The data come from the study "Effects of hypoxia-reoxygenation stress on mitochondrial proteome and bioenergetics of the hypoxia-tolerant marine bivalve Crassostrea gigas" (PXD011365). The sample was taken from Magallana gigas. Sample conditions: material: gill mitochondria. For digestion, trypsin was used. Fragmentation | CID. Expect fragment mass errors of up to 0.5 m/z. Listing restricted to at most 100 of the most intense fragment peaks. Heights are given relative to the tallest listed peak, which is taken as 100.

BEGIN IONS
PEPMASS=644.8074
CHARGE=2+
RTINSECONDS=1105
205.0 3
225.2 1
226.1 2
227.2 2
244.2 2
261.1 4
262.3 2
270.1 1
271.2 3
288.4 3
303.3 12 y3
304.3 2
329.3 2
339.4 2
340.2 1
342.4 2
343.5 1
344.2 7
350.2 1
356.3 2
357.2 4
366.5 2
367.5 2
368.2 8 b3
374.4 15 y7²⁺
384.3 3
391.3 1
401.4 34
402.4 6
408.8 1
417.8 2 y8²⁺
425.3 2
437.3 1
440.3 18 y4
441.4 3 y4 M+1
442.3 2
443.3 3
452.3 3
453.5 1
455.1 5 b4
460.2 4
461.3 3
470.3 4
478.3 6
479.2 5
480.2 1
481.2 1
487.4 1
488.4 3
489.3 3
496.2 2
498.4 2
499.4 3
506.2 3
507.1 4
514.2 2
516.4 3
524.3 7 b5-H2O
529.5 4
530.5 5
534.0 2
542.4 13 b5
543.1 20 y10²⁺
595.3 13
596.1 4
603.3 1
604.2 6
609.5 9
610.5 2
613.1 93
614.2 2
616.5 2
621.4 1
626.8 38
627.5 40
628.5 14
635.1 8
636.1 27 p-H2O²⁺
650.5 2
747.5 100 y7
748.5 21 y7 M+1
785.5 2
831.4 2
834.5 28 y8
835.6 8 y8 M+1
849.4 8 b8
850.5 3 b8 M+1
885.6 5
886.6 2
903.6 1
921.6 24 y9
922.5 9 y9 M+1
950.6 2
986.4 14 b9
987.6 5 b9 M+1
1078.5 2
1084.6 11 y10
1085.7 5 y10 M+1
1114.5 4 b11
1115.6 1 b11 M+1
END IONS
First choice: GM[+15.9949]YSSPPIHGAR
Conf.: 0.99
PTMs: oxidation on M2 | Formula: C55H85N17O17S | Monoisotopic mass: 1287.6030 Da | Precursor mass error: -2.1 ppm | Bonds covered: 7 of 11 | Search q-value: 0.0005